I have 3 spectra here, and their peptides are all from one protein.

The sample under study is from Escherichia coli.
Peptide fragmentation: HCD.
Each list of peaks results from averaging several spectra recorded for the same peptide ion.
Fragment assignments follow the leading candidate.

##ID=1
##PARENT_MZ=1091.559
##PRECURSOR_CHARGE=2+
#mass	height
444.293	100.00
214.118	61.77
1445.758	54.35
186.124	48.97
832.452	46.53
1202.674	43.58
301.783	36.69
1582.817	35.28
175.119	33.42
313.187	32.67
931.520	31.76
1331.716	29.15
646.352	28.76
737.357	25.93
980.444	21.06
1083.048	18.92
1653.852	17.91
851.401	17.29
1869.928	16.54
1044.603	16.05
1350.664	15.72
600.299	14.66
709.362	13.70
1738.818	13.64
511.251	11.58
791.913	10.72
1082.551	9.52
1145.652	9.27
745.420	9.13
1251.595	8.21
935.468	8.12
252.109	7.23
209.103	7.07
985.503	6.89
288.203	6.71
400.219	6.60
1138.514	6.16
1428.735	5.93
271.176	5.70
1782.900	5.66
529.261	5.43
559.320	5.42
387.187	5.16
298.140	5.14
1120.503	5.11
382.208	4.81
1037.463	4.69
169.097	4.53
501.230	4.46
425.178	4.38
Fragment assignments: 175.119: y1 +R; 288.203: y2 +I; 444.293: y4 +GV; 559.320: y5 +D; 646.352: y6 +S; 745.420: y7 +V; 832.452: y8 +S; 931.520: y9 +V; 1044.603: y10 +I; 1145.652: y11 +T; 1202.674: y12 +G; 1331.716: y13 +E; 1445.758: y14 +N; 1582.817: y15 +H; 791.913: y15++; 1653.852: y16 +A; 1782.900: y17 +E; 1869.928: y18 +S; 935.468: y18++; 214.118: b2 +NV; 313.187: b3 +V; 400.219: b4 +S; 529.261: b5 +E; 600.299: b6 +A; 737.357: b7 +H; 851.401: b8 +N; 980.444: b9 +E; 1037.463: b10 +G; 1138.514: b11 +T; 1251.595: b12 +I; 1350.664: b13 +V; 1738.818: b17; 271.176: y2-NH3; 1428.735: y14-NH3; 382.208: b4-H2O; 511.251: b5-H2O; 1120.503: b11-H2O; 186.124: a2; 709.362: a7; 1082.551: precursor-H2O++; 1083.048: precursor-NH3++; 209.103: int(AH); 252.109: int(HN); 387.187: int(VSEA); 425.178: int(SEAH)
Call: NVVSEAHNEGTIVSVSDGVIR (almost certain)

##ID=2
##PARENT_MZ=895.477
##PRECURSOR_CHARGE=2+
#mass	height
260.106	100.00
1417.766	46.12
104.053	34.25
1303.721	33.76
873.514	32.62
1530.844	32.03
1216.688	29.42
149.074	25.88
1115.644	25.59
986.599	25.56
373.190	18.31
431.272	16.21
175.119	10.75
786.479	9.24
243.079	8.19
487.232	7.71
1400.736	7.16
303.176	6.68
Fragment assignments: 175.119: y1 +R; 303.176: y2 +Q; 431.272: y3 +K; 786.479: y6 +ELI; 873.514: y7 +S; 986.599: y8 +I; 1115.644: y9 +E; 1216.688: y10 +T; 1303.721: y11 +S; 1417.766: y12 +N; 1530.844: y13 +L; 260.106: b2 +MQ; 373.190: b3 +L; 487.232: b4 +N; 1400.736: y12-NH3; 243.079: b2-NH3; 104.053: M immonium
Call: MQLNSTEISELIKQR (almost certain)

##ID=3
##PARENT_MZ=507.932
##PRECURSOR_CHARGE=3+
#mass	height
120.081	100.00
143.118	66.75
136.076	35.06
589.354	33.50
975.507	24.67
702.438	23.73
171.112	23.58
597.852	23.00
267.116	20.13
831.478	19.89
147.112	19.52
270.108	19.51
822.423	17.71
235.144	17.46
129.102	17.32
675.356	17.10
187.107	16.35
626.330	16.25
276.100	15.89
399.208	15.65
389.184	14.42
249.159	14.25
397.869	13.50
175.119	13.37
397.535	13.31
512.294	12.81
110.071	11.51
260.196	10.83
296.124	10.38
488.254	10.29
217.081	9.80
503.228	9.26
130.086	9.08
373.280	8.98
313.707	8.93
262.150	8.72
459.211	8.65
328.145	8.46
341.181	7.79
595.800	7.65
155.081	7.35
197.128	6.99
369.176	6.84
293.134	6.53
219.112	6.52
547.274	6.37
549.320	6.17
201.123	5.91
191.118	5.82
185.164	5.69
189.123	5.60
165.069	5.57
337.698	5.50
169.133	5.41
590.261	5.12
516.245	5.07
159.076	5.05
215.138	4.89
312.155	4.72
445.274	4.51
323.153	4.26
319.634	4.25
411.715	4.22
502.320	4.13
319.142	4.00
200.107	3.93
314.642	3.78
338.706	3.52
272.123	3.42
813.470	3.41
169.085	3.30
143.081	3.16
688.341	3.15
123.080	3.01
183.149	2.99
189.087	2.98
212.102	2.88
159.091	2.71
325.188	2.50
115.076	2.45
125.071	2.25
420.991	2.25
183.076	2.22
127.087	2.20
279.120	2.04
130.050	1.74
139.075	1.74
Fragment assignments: 147.112: y1 +K; 260.196: y2 +I; 373.280: y3 +L; 502.320: y4 +E; 589.354: y5 +S; 702.438: y6 +I; 831.478: y7 +E; 276.100: b2 +M(ox)Q; 389.184: b3 +L; 503.228: b4 +N; 590.261: b5 +S; 129.102: y1-H2O; 130.086: y1-NH3; 813.470: y7-H2O; 212.102: b2-CH4SO; 325.188: b3-CH4SO
Call: M(ox)QLNSTEISELIK (almost certain)

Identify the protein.
ATP synthase subunit alpha (atpA, P0ABB0).

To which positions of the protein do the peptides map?
MQLNSTEISELIK (1-13), MQLNSTEISELIKQR (1-15), NVVSEAHNEGTIVSVSDGVIR (20-40).

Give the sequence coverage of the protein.
In residues: 36 of 513, or 7%.